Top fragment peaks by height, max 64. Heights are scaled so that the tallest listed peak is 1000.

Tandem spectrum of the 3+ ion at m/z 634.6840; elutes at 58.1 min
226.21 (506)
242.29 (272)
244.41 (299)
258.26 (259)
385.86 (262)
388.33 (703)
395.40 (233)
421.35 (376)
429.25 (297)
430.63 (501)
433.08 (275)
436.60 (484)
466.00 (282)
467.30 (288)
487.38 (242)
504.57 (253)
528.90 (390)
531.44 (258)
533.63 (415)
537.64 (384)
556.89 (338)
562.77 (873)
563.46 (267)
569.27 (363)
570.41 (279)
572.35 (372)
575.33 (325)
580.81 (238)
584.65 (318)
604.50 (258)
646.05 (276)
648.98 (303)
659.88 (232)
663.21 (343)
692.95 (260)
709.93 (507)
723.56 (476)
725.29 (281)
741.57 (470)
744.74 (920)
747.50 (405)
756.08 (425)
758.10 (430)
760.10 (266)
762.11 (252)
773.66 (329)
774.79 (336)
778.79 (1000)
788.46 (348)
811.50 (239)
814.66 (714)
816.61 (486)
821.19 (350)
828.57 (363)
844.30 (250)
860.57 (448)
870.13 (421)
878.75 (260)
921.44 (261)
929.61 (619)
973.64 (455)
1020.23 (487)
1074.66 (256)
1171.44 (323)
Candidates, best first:
#1 KDPSFTALLTSQPQIQK	99%
Mods: none; Theoretical neutral mass: 1901.0258 Da; Share of listed intensity explained: 27%; Backbone bonds with an ion: 8 of 16; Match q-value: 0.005; Measured neutral mass: 1901.030 Da; Cleavage: one end was not made by the enzyme; Order not shown by the fragments: K1-F5, T6-A7, Q12-Q14, Q16-K17
Interpreted peaks:
b2-H2O: 226.21
y2-NH3: 258.26
y3: 388.33
b9(2+): 487.38
b5: 575.33
y6: 741.57
b7: 747.50
b14(2+): 758.10
y7-NH3: 811.50
b15(2+): 814.66
y7: 828.57
b8: 860.57
b16(2+) or y16-H2O(2+): 878.75
y8: 929.61
b9: 973.64
b10: 1074.66

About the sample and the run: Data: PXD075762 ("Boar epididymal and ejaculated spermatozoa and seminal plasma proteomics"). Sampled organism(s): Sus scrofa domesticus. Sample conditions: strain: Pietrain; material: epididymal spermatozoa; health: mature fertile; fraction: gel band 14; extract: SDS extraction, SDS-PAGE in-gel tryptic digest. Protein digestion was performed with trypsin. Fragmentation was carried out by CID, with LTQ Orbitrap Velos as the instrument. Fragment masses are of low resolution, good to about 0.5 m/z.